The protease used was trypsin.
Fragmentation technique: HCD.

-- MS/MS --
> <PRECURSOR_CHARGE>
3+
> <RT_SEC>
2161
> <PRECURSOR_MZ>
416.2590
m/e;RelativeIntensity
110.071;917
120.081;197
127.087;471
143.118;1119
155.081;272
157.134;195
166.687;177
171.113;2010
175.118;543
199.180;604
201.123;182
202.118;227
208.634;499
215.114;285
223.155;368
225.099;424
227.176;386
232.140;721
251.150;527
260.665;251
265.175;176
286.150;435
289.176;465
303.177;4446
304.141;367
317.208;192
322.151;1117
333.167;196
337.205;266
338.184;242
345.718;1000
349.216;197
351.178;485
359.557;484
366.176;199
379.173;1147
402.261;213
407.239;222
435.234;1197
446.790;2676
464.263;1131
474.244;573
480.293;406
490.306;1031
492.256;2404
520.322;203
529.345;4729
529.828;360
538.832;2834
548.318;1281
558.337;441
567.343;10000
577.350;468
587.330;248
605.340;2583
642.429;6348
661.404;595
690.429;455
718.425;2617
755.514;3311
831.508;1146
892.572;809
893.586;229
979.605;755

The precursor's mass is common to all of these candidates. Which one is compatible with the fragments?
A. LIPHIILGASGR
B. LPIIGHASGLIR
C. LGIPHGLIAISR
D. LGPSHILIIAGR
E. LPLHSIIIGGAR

Candidate D. b and y ions with a match: 5 for A, 3 for B, 4 for C, 19 for D and 5 for E.

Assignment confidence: very high
Explained peaks: y1 +R 175.118, y2 +G 232.140, y3 +A 303.177, y4²⁺ +I 208.634, y5 +I 529.345, y5²⁺ 265.175, y6 +L 642.429, y7 +I 755.514, y8 +H 892.572, y8²⁺ 446.790, y9 +S 979.605, y9²⁺ 490.306, y10²⁺ +P 538.832, y10³⁺ 359.557, y11²⁺ +G 567.343, b2 +LG 171.113, b5 +PSH 492.256, b6 +I 605.340, b7 +L 718.425, b8 +I 831.508, y2-NH3 215.114, y3-NH3 286.150, y10-H2O²⁺ 529.828, y11-H2O²⁺ 558.337, b5-H2O 474.244, b6-H2O 587.330, a2 143.118, a5 464.263, a6 577.350, a7 690.429, int GP-CO 127.087, int GP 155.081, int IL-CO 199.180, int HI-CO 223.155, int SH 225.099, int IL 227.176, int HI 251.150, int PSH-H2O 304.141, int PSH 322.151, int SHI 338.184, int GPSH 379.173, int PSHI 435.234, int PSHIL 548.318, int PSHILI 661.404, imm H 110.071